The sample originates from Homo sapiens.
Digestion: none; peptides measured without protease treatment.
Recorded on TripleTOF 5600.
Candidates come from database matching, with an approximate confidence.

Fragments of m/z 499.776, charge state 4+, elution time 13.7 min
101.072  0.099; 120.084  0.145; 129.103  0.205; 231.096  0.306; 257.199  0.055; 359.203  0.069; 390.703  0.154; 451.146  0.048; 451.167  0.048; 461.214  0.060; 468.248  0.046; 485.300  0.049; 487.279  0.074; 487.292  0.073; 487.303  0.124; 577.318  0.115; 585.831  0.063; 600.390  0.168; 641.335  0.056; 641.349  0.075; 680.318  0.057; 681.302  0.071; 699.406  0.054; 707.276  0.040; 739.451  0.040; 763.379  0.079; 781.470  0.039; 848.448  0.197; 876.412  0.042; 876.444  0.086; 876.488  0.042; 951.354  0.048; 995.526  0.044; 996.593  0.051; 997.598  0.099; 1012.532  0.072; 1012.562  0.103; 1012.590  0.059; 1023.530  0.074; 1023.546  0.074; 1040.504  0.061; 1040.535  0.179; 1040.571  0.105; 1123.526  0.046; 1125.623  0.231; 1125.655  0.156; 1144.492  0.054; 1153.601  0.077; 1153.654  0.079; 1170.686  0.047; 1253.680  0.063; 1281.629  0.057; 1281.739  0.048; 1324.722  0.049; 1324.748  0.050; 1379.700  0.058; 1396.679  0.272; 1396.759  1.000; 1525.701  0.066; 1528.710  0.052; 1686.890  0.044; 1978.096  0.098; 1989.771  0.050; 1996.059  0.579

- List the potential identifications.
  (pyro)-QNQRGGRIFLQDIKKPD [0.99]

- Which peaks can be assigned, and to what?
  231.10 -> y2 +PD, 359.20 -> y3 +K, 487.29 -> y4 +K, 600.39 -> y5 +I, 390.70 -> b7++, 1040.54 -> b9 +IF, 1153.60 -> b10 +L, 577.32 -> b10++, 1281.74 -> b11 +Q, 641.35 -> b11++, 1396.68 -> b12 +D, 763.38 -> b7-NH3, 876.44 -> b8-NH3, 1023.53 -> b9-NH3, 1379.70 -> b12-NH3, 1012.56 -> a9, 1125.62 -> a10, 1253.68 -> a11, 101.07 -> imm(Q), 120.08 -> imm(F)

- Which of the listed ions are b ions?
  b7, b9, b10, b11 and b12.

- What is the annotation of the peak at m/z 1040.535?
  The peak at m/z 1040.535 is the ion b9, which here means the first 9 residues (QNQRGGRIF), charge 1+.

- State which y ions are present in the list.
  y2, y3, y4 and y5.